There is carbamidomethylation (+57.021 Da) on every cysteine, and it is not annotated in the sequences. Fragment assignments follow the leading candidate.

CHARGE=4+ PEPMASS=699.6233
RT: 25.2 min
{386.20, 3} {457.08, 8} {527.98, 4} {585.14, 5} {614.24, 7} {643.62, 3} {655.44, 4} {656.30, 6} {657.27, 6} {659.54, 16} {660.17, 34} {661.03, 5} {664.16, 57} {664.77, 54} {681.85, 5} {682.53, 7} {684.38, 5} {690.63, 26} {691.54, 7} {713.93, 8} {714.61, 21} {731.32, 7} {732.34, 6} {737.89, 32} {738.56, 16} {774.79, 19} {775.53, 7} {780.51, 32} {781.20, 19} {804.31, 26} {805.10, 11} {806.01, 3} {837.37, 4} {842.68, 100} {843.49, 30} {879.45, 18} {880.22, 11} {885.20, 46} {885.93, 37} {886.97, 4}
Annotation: y20+++ (690.63), y22+++ +AA (737.89), y24+++ +AQ (804.31), y25+++ +D (842.68), y26+++ +Q (885.20), b4 (386.20), b5 +A (457.08), b6 +Q (585.14), b7 +A (656.30), y8-NH3 (775.53)
Proposed peptide: AAQDAQAATQLHEGIAALDKLAGGSFIK - 90%
Mods: none; Theoretical neutral mass: 2794.4614 Da; Precursor mass error: +1.0 ppm; Matched intensity: 36%; Backbone bonds with an ion: 7 of 27; Source protein: Twin-arginine translocation signal domain-containing protein (DEE74_07010, A0A2P4RMC1); Precursor neutral mass: 2794.464 Da; Stretches of unproven order: T9-K28

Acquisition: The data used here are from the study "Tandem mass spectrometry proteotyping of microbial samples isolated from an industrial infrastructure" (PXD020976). The proteins were cleaved with trypsin. Mass spectrometer: LTQ Orbitrap. Fragment tolerance: 0.5 m/z.